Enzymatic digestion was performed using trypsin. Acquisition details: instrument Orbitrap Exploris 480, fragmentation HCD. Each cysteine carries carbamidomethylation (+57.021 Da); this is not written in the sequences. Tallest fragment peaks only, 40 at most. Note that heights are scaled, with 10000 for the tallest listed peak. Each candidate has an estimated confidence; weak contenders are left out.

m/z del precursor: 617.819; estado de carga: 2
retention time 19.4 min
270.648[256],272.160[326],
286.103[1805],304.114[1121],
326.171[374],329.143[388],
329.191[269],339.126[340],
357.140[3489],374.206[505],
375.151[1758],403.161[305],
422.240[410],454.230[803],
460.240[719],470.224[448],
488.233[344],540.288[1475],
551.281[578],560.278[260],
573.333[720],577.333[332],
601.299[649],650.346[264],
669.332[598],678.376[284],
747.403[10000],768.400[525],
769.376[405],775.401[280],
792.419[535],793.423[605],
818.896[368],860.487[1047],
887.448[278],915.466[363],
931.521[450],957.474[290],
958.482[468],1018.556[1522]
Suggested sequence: SESAIPVEQFK
Probability correct: 0.99
Mods: none
Formula: C55H87N13O19
Bond coverage: 7 of 10
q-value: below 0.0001
Measured neutral mass: 1233.623 Da
Fragment matches: y(3) 422.24, y(4) 551.28, y(5) 650.35, y(6) 747.40, y(6)^2 374.21, y(7) 860.49, y(8) 931.52, y(9) 1018.56, b(3) 304.11, b(4) 375.15, b(5) 488.23, b(3)-18 286.10, b(4)-18 357.14, b(5)-18 470.22, a(5) 460.24, int. SAI 272.16, int. PVE 326.17, int. PVEQ 454.23, int. PVEQF 601.30
Apparently also in the isolation window: EKGGHTDVLFVEPNPGR [z=3] - y(3) 329.19, y(5) 540.29, y(6) 669.33, y(7) 768.40, y(8) 915.47